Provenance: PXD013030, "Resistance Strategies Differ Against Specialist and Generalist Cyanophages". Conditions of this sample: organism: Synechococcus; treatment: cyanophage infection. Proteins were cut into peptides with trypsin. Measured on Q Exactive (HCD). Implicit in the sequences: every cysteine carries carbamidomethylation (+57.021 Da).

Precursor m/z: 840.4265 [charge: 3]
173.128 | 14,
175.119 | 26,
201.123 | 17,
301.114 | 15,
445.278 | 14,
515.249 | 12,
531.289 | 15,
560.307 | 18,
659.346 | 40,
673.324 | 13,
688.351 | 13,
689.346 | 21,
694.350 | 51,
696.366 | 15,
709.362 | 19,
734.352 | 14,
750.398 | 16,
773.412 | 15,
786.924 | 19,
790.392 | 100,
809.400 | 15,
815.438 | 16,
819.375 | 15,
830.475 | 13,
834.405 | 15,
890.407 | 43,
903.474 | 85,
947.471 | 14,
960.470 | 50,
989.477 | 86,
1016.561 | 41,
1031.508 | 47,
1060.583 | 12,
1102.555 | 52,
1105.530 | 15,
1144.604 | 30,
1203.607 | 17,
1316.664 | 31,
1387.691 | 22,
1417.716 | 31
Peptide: KAMIEDMAVLTN(+0.98)GQLITEDQGLK - probable
Elemental formula: C107H183N27O38S2
Theoretical neutral mass: 2518.2659 Da
Mass error: -3.3 ppm
Share of listed intensity explained: 57%
Bond coverage: 12 of 22
Measured neutral mass: 2518.258 Da
Labelled peaks: 301.114: int N(+0.98)GQ; 445.278: y4; 560.307: y5; 689.346: y6; 709.362: y13²⁺; 790.392: y7; 815.438: y15²⁺; 819.375: b7; 890.407: b8; 903.474: y8; 989.477: b9; 1016.561: y9; 1102.555: b10; 1144.604: y10; 1203.607: b11; 1316.664: y12; 1417.716: y13